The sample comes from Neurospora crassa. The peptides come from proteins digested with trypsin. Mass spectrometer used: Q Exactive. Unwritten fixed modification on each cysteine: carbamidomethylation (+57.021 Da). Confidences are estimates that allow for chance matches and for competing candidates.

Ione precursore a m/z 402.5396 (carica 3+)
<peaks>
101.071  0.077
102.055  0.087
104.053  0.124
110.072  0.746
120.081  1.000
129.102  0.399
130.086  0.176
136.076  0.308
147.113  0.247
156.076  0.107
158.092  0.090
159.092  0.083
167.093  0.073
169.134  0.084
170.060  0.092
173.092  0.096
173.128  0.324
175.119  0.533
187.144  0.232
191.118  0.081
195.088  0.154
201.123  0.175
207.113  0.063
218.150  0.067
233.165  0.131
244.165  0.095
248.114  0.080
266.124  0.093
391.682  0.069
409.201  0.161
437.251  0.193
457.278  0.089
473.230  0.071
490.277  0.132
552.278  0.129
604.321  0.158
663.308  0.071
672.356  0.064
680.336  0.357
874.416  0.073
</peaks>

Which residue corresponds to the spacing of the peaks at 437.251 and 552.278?
The gap comes to 115.027. The residue that fits is aspartate (D), residue mass 115.027.

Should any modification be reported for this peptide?
No, there is none to report.

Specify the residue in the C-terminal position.
Arginine, i.e. R.

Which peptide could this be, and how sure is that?
* LFAGHQDYVR | almost certain

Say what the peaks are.
imm. Q (101.07); imm. H (110.07); imm. F (120.08); imm. Y (136.08); y1-NH3 (158.09); GH-CO internal (167.09); y1 (175.12); GH internal (195.09); a2 (233.17); HQ internal (266.12); y6++ (409.20); y3 (437.25); y8++ (473.23); y4 (552.28); y5-NH3 (663.31); y5 (680.34); y7 (874.42)

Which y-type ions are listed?
y1, y3, y4, y5, y6, y7 and y8.